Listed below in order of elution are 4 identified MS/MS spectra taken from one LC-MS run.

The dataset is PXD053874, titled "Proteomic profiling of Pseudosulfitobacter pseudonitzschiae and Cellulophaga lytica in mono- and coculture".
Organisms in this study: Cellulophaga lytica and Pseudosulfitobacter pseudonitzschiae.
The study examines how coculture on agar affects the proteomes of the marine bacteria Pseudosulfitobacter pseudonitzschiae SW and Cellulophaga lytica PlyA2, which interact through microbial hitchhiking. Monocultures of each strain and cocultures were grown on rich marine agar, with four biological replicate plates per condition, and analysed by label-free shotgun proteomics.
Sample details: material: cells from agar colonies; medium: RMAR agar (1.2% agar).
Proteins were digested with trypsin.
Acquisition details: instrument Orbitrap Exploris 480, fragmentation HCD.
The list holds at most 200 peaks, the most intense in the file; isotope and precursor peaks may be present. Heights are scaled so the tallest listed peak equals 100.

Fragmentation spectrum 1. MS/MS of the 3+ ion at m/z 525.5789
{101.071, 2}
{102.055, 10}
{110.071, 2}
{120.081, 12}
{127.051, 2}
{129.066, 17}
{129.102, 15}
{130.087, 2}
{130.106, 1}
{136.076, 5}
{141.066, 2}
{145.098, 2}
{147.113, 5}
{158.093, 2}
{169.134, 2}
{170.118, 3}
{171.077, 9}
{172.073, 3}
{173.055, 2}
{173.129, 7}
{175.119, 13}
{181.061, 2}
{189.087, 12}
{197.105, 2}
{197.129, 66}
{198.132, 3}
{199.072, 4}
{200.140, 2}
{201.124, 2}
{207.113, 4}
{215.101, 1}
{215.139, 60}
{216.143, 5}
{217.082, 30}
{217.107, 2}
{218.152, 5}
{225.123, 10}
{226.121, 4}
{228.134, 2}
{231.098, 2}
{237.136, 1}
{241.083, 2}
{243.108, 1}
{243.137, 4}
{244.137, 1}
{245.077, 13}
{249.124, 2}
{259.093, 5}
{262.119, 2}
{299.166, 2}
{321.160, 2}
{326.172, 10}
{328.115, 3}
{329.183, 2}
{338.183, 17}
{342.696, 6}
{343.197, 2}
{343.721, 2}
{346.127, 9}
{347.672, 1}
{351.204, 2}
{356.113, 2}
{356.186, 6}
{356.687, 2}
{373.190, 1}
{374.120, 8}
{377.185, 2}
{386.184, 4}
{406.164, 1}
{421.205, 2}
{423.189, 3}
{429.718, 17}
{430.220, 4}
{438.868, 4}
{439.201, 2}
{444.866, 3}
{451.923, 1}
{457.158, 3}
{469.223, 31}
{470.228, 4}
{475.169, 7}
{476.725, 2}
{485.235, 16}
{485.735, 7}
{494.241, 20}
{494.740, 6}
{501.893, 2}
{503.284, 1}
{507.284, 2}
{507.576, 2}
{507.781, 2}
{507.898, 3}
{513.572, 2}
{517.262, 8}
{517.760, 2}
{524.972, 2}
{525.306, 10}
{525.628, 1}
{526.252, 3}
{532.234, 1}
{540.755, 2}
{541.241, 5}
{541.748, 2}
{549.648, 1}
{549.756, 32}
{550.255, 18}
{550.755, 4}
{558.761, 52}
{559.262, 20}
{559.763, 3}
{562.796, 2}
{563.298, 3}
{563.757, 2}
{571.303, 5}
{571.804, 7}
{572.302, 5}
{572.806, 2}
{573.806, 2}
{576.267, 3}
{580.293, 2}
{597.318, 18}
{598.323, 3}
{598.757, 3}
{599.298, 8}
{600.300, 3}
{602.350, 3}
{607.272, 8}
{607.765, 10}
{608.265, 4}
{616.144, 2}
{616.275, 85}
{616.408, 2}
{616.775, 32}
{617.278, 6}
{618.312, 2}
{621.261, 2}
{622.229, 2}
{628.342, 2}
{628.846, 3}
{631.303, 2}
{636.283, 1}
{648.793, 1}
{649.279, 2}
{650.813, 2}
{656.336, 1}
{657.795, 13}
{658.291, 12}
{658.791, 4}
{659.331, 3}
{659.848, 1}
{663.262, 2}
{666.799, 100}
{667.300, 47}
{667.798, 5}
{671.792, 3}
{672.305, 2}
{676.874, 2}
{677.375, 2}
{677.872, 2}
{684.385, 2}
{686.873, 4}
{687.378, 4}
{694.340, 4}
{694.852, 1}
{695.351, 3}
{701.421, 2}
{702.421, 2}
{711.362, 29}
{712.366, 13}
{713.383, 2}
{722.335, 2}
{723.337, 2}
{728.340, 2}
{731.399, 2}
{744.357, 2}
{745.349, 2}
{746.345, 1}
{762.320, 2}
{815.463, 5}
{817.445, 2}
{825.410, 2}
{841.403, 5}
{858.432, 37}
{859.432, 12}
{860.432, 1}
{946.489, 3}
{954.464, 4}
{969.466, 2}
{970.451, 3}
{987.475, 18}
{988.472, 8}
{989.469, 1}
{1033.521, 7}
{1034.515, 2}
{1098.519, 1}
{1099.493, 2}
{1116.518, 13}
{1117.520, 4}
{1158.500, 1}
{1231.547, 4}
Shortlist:
  EITDEEFNKMYR | very high, 99%
PTMs: none
Precursor mass error: +4.2 ppm
Matched intensity: 71%
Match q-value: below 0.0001
Identified fragments:
y1+ 175.12
y2+ 338.18
y3+ 469.22
y4+ 597.32
y4++ 299.17
y5+ 711.36
y5++ 356.19
y6+ 858.43
y6++ 429.72
y7+ 987.48
y7++ 494.24
y8+ 1116.52
y8++ 558.76
y9+ 1231.55
y9++ 616.28
y10++ 666.80
y10+++ 444.87
y11++ 723.34
b2+ 243.14
y1-NH3+ 158.09
y2-NH3+ 321.16
y4-NH3+ 580.29
y5-NH3+ 694.34
y5-NH3++ 347.67
y6-NH3+ 841.40
y6-NH3++ 421.21
y7-H2O+ 969.47
y7-NH3+ 970.45
y7-H2O++ 485.24
y8-NH3+ 1099.49
y8-H2O++ 549.76
y9-H2O++ 607.27
y9-NH3++ 607.77
y10-H2O++ 657.80
b2-H2O+ 225.12
b3-H2O+ 326.17
a1+ 102.06
a2+ 215.14
int(TD-CO) 189.09
int(TD-H2O) 199.07
int(TD) 217.08
int(EE-CO) 231.10
int(EE-H2O) 241.08
int(DE) 245.08
int(EE) 259.09
int(FN) 262.12
int(TDE-H2O) 328.12
int(TDE) 346.13
int(DEE) 374.12
int(EEF) 406.16
int(TDEE) 475.17
immonium F 120.08
immonium Y 136.08
a2+ isotope 216.14
y5++ isotope 356.69
y6++ isotope 430.22
y3+ isotope 470.23
y7-H2O++ isotope 485.74
y7++ isotope 494.74
y8-H2O++ isotope 550.26
y8-H2O++ 2nd isotope 550.76
y8++ isotope 559.26
y8++ 2nd isotope 559.76
y4+ isotope 598.32
y9-NH3++ isotope 608.27
y9++ isotope 616.78
y9++ 2nd isotope 617.28
y10-H2O++ isotope 658.29
y10-H2O++ 2nd isotope 658.79
y10++ isotope 667.30
y10++ 2nd isotope 667.80
y5+ isotope 712.37
y6+ isotope 859.43
y6+ 2nd isotope 860.43
y7+ isotope 988.47
y7+ 2nd isotope 989.47
y8+ isotope 1117.52
Probably mixed in: TFHVGGIAGNISEDNKLEAK (4+, m/z 525.78): y1+ 147.11, y2+ 218.15, b2+ 249.12, b3+ 386.18, b6+ 599.30, y6+ 702.42, y7+ 817.45, y8+ 946.49, y9+ 1033.52

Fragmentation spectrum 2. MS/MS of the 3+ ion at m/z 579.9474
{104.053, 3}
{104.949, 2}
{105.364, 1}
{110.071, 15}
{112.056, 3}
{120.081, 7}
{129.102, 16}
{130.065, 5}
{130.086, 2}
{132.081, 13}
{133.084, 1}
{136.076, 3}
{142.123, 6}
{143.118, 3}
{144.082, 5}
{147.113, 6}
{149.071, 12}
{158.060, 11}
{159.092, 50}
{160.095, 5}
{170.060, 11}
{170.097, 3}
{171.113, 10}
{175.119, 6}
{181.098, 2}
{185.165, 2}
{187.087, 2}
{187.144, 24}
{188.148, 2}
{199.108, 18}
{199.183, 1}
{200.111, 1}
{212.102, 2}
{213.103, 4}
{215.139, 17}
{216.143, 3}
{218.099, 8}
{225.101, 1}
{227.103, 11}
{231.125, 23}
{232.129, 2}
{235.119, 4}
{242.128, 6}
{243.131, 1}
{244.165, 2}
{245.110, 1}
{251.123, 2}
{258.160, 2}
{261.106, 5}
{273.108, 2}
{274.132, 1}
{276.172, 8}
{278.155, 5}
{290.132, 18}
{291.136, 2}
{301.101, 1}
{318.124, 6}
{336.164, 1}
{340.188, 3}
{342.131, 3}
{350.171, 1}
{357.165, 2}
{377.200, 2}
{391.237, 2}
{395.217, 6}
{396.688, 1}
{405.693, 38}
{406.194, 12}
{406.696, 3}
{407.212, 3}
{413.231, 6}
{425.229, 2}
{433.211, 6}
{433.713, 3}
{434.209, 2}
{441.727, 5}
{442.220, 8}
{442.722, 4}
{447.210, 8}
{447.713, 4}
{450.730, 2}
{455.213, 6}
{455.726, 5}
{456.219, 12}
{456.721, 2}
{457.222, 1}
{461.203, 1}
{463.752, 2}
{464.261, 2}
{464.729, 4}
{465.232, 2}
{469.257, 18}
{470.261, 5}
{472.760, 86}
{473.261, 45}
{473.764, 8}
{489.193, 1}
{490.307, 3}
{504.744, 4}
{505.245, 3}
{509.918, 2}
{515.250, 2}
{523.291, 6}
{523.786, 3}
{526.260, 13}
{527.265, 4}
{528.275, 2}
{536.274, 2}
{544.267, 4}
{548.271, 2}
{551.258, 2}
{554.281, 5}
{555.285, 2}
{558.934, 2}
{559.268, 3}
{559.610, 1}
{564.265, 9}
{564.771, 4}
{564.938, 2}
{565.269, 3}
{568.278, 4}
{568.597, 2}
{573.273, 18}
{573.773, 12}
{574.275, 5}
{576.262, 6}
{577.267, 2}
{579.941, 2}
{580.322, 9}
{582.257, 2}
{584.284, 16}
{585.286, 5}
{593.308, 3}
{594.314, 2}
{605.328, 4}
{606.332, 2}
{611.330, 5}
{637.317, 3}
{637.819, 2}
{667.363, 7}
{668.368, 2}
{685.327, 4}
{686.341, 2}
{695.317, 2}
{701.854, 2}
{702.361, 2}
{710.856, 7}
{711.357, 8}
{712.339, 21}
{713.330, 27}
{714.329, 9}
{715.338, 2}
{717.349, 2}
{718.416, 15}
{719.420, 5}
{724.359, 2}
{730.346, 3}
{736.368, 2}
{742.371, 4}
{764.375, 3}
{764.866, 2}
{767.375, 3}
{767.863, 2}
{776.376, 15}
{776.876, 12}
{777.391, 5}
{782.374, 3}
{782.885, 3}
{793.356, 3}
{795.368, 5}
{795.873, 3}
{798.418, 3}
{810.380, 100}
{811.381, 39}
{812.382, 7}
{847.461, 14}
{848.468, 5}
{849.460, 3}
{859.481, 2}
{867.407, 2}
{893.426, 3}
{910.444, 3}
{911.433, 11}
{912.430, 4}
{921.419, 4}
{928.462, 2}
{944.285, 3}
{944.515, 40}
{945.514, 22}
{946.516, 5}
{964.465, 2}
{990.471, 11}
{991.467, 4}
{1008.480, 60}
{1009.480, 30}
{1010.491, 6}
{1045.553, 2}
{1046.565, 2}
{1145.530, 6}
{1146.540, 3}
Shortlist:
  WMFKHPTPEDFFR | very high, 99%
PTMs: none
Precursor mass error: +4.0 ppm
Matched intensity: 54%
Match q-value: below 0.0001
Identified fragments:
y1+ 175.12
y3+ 469.26
y4+ 584.28
y5+ 713.33
y5++ 357.17
y6+ 810.38
y6++ 405.69
y7+ 911.43
y7++ 456.22
y8+ 1008.48
y8++ 504.74
y9+ 1145.53
y9++ 573.27
y10++ 637.32
y11++ 710.86
y12++ 776.38
b2+ 318.12
b5+ 730.35
b7++ 464.73
y5-H2O+ 695.32
y6-NH3+ 793.36
y6-H2O++ 396.69
y7-H2O++ 447.21
y8-H2O+ 990.47
y9-H2O++ 564.27
y11-H2O++ 701.85
y12-H2O++ 767.38
y12-NH3++ 767.86
b4-NH3+ 576.26
b5-H2O+ 712.34
b7-H2O+ 910.44
b7-H2O++ 455.73
a2+ 290.13
int(PT-CO) 171.11
int(PT-H2O) 181.10
int(PT) 199.11
int(PE) 227.10
int(HP) 235.12
int(FK) 276.17
int(PED) 342.13
int(MFK) 407.21
int(FKH) 413.23
int(KHPT) 464.26
int(MFKH) 544.27
immonium M 104.05
immonium H 110.07
immonium F 120.08
immonium W 159.09
immonium W isotope 160.10
int(PT) isotope 200.11
a2+ isotope 291.14
y6++ isotope 406.19
y6++ 2nd isotope 406.70
y7-H2O++ isotope 447.71
y7++ isotope 456.72
y7++ 2nd isotope 457.22
b7++ isotope 465.23
y3+ isotope 470.26
y8++ isotope 505.25
y9-H2O++ isotope 564.77
y9-H2O++ 2nd isotope 565.27
y9++ isotope 573.77
y9++ 2nd isotope 574.28
b4-NH3+ isotope 577.27
y4+ isotope 585.29
y10++ isotope 637.82
y11-H2O++ isotope 702.36
y11++ isotope 711.36
y5+ isotope 714.33
y5+ 2nd isotope 715.34
y12++ isotope 776.88
y6+ isotope 811.38
y6+ 2nd isotope 812.38
y7+ isotope 912.43
y8-H2O+ isotope 991.47
y8+ isotope 1009.48
y8+ 2nd isotope 1010.49
y9+ isotope 1146.54

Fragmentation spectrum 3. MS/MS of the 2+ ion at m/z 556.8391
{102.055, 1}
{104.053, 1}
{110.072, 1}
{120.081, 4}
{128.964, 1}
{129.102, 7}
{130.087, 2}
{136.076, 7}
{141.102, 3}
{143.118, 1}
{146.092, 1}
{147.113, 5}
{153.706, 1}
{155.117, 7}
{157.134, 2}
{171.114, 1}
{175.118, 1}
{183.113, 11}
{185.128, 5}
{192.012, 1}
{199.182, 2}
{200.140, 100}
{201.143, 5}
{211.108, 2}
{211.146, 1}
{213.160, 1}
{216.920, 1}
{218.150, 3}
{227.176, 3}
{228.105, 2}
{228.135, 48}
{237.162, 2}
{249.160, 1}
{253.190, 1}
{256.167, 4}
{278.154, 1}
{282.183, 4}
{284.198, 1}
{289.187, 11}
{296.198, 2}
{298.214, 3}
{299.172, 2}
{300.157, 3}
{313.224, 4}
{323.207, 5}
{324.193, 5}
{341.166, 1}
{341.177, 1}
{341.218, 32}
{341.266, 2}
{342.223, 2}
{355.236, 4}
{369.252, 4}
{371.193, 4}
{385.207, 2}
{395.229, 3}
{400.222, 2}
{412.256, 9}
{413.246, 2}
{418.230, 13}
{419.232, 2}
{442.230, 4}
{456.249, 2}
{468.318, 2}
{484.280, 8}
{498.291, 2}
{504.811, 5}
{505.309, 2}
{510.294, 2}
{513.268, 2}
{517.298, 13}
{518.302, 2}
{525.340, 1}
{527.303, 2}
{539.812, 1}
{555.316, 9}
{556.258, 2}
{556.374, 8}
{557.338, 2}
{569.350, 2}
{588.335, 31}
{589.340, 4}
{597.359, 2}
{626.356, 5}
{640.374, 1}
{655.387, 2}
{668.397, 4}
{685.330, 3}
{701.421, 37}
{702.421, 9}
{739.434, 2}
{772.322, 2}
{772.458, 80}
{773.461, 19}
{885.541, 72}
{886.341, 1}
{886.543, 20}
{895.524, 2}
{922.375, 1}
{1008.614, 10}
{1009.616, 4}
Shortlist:
  NLLALAVEAAK | very high, 99%
PTMs: none
Precursor mass error: +3.2 ppm
Matched intensity: 79%
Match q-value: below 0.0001
Identified fragments:
y1+ 147.11
y2+ 218.15
y3+ 289.19
y4+ 418.23
y5+ 517.30
y6+ 588.34
y7+ 701.42
y8+ 772.46
y9+ 885.54
b2+ 228.14
b3+ 341.22
b4+ 412.26
b5+ 525.34
b9+ 895.52
y1-H2O+ 129.10
y1-NH3+ 130.09
y4-H2O+ 400.22
b2-NH3+ 211.11
b3-H2O+ 323.21
b3-NH3+ 324.19
b4-NH3+ 395.23
a2+ 200.14
a3+ 313.22
int(AV-CO) 143.12
int(LA-CO) 157.13
int(AV) 171.11
int(LA) 185.13
int(LL-CO) 199.18
int(LL) 227.18
int(ALA) 256.17
int(LAV) 284.20
int(LLA) 298.21
int(AVE) 300.16
int(ALAV) 355.24
int(LALA) 369.25
int(AVEA) 371.19
immonium E 102.06
a2+ isotope 201.14
b3+ isotope 342.22
y4+ isotope 419.23
y5+ isotope 518.30
y6+ isotope 589.34
y7+ isotope 702.42
y8+ isotope 773.46
y9+ isotope 886.54

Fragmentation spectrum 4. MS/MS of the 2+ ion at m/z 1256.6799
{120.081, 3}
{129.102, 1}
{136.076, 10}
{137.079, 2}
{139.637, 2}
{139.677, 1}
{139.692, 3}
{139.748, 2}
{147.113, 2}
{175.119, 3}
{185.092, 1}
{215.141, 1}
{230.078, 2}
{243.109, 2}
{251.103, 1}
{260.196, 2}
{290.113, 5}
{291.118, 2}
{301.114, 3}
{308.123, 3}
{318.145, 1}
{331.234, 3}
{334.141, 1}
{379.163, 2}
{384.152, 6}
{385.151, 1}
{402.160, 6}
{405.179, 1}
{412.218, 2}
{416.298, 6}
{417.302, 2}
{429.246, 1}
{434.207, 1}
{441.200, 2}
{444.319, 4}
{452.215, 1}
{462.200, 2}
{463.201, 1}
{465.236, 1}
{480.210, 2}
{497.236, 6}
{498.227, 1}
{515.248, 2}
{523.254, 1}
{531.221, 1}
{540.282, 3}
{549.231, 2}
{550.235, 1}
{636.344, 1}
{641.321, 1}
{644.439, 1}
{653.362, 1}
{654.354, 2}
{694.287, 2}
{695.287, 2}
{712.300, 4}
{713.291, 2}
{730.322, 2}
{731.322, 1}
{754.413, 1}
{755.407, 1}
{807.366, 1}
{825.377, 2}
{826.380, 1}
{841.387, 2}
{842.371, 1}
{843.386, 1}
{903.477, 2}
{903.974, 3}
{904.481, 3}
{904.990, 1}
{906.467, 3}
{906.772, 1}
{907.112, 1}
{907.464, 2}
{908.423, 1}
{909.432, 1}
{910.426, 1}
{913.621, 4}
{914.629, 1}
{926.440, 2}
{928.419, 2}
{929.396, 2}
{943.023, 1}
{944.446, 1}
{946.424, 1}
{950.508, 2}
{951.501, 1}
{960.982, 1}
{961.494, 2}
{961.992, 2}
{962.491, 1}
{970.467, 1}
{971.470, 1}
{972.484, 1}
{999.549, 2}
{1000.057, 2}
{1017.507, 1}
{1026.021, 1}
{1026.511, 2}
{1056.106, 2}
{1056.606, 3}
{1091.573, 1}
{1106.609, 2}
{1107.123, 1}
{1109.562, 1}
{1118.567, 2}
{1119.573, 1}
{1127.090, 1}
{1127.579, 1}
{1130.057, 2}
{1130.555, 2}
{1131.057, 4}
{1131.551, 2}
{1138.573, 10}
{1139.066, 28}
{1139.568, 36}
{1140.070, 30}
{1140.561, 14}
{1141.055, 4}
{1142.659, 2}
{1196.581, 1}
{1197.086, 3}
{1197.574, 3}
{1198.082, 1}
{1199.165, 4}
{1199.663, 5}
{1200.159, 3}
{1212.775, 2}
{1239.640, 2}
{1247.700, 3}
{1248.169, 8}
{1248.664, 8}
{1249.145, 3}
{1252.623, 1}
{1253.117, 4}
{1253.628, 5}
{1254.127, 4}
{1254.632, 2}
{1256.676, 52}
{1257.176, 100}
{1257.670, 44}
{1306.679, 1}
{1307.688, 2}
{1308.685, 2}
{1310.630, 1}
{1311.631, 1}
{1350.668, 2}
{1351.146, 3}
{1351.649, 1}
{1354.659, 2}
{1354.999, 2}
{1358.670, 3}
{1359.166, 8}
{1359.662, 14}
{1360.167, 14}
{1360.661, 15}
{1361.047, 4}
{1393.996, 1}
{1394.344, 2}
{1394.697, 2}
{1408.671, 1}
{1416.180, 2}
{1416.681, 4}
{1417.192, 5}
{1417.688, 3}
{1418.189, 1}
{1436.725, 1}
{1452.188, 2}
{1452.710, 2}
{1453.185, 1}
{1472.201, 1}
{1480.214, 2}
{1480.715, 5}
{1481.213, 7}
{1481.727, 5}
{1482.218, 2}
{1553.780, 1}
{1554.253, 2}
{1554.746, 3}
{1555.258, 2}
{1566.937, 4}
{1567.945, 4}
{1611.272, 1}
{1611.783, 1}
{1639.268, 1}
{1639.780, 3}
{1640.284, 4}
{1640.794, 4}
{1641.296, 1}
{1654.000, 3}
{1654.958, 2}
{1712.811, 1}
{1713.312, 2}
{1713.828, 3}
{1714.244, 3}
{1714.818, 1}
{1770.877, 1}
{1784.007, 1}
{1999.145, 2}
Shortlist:
  DNATINTESPAWAIDRLSILALK | very high, 99%
PTMs: none
Precursor mass error: +4.8 ppm
Matched intensity: 38%
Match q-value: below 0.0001
Identified fragments:
y1+ 147.11
y2+ 260.20
y3+ 331.23
y4+ 444.32
y6+ 644.44
y8+ 913.62
y11+ 1212.78
y14+ 1566.94
y18++ 999.55
y19++ 1056.11
y20++ 1106.61
y22++ 1199.17
b2+ 230.08
b3+ 301.11
b4+ 402.16
b5+ 515.25
b9+ 946.42
b20++ 1091.57
b21++ 1127.09
y1-H2O+ 129.10
b4-H2O+ 384.15
b5-H2O+ 497.24
b5-NH3+ 498.23
b9-NH3+ 929.40
b17-NH3++ 926.44
b19-H2O++ 1026.02
b19-NH3++ 1026.51
b21-NH3++ 1118.57
precursor-NH3++ 1248.17
precursor++ 1256.68
b4-H2O+ isotope 385.15
y8+ isotope 914.63
y18++ isotope 1000.06
y19++ isotope 1056.61
y22++ isotope 1199.66
y22++ 2nd isotope 1200.16
precursor-NH3++ isotope 1248.66
precursor++ isotope 1257.18
precursor++ 2nd isotope 1257.67
y14+ isotope 1567.95